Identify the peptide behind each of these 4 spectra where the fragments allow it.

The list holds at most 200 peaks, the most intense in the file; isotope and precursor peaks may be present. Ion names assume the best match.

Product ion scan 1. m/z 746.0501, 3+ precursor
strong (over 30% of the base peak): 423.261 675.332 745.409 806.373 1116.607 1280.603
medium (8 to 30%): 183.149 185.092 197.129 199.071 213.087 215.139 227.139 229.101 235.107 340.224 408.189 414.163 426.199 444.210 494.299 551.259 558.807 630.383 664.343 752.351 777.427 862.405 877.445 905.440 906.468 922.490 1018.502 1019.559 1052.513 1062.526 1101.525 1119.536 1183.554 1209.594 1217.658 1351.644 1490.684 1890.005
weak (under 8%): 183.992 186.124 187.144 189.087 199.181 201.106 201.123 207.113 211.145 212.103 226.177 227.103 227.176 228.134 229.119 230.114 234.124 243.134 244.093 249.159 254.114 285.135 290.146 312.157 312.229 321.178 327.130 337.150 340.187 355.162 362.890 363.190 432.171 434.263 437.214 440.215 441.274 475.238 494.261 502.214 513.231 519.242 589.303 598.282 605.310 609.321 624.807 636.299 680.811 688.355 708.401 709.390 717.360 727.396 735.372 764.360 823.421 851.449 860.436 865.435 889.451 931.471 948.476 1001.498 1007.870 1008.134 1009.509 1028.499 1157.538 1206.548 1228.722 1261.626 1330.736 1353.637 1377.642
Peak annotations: a2 (189.087), b2-H2O (199.071), y2 (290.146), b3-H2O (327.130), internal-PLE (340.187), b4-H2O (414.163), b4 (432.171), y3 (437.214), b5-H2O (513.231), y4 (551.259), y9++ (558.807), y5 (664.343), y6 (777.427), y7-NH3 (889.451), y7 (906.468), b9 (1018.502), y8 (1019.559), b10-H2O (1101.525), y9 (1116.607), b10 (1119.536), y10 (1217.658), y11 (1330.736)
Best candidate: DTQSVMDKLTPLELLNFDR isolated at M+1
Probability correct: 0.99
Could also be: n/a
Formula: C97H159N25O33S

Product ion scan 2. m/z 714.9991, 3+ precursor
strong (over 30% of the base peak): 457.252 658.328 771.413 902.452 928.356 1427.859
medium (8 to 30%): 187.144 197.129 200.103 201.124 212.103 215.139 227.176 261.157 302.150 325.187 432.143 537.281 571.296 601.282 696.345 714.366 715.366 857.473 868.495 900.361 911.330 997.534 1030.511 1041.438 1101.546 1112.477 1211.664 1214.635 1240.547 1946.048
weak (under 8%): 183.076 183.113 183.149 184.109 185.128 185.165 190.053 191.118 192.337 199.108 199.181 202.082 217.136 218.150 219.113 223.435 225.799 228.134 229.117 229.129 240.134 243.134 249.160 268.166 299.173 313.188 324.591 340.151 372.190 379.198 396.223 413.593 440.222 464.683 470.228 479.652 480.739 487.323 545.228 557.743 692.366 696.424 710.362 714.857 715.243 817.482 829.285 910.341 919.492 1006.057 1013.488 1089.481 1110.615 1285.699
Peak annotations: internal-IS-H2O (183.113), internal-NP-CO (184.109), internal-LA (185.128), internal-AQ (200.103), internal-IS (201.124), internal-SN (202.082), internal-NP (212.103), y4++ (229.129), internal-LAQ (313.188), y4-NH3 (440.222), y4 (457.252), y5 (571.296), y6 (658.328), y7 (771.413), b7 (829.285), a8 (900.361), y8 (902.452), b8-H2O (910.341), b8-NH3 (911.330), b8 (928.356), y9-NH3 (1013.488), y9 (1030.511), b9 (1041.438), y10 (1101.546), b10 (1112.477), y11 (1214.635)
Best candidate: YSDAM[Oxidation]MNVLAQMISNPNAR isolated at M+1
Probability correct: 0.50
Could also be: YSDAMM[Oxidation]NVLAQMISNPNAR isolated at M+1 (0.50)

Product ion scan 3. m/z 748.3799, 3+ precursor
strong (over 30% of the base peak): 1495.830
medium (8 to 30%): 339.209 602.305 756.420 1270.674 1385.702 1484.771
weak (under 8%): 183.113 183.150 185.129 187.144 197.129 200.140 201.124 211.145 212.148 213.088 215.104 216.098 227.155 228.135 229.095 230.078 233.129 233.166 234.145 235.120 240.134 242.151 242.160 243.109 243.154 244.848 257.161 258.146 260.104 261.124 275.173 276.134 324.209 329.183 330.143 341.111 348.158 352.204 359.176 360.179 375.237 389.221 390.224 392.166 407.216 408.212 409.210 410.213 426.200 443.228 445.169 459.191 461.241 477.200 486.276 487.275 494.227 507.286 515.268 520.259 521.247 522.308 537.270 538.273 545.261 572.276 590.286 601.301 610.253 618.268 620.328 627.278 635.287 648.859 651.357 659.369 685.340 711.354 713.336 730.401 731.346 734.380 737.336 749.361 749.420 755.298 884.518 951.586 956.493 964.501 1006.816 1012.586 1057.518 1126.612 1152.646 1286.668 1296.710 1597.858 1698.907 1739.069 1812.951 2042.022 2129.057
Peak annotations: b2-H2O (183.113), b2 (201.124), internal-NTI (329.183), internal-NNT (330.143), y3 (375.237), internal-NNTI (443.228), internal-DNNT (445.169), y4 (522.308), b6-H2O (627.278), y5 (659.369), y13-NH3++ (734.380), y6 (756.420), y7 (884.518), y8 (1012.586), y9 (1126.612), y11 (1270.674), y12 (1385.702), y13 (1484.771), y14 (1597.858), y15 (1698.907), y16 (1812.951), y18 (2042.022), y19 (2129.057)
Best candidate: LSDNNTIVDGSNQKPHFSIR isolated at M+1
Probability correct: 0.99
Could also be: n/a
Formula: C95H152N30O33

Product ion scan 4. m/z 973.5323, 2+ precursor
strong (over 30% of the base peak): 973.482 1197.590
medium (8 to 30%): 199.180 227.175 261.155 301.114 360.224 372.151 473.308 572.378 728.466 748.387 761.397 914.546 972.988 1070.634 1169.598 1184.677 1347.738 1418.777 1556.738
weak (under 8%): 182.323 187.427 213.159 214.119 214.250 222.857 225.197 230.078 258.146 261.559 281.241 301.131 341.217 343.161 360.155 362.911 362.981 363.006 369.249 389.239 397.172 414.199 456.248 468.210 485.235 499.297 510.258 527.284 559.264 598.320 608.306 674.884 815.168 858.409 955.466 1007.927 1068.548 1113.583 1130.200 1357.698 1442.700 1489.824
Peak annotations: a2 (199.180), internal-VL (213.159), internal-VN (214.119), b2 (227.175), internal-ND (230.078), y2 (261.155), internal-NDA (301.114), b3 (341.217), internal-IND (343.161), y3 (360.224), internal-GVVL (369.249), internal-NDAA (372.151), internal-INDA (414.199), b4 (456.248), y4 (473.308), b5-NH3 (510.258), b5 (527.284), y5 (572.378), b6 (598.320), y7 (728.466), y8 (914.546), y10 (1070.634), y11 (1184.677), y12 (1347.738), y13 (1418.777), y14 (1489.824)
Best candidate: LINDAAYNGVWGVVLVNK isolated at M+1
Probability correct: 0.99
Could also be: n/a
Formula: C90H141N23O25

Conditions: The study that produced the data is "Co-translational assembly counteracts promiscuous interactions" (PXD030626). Species sampled: Saccharomyces cerevisiae. Peptides were generated by digestion with trypsin. The spectra were recorded on Orbitrap Fusion Lumos. Multiply charged fragments may be listed at their singly charged m/z, since the data were charge-deconvoluted.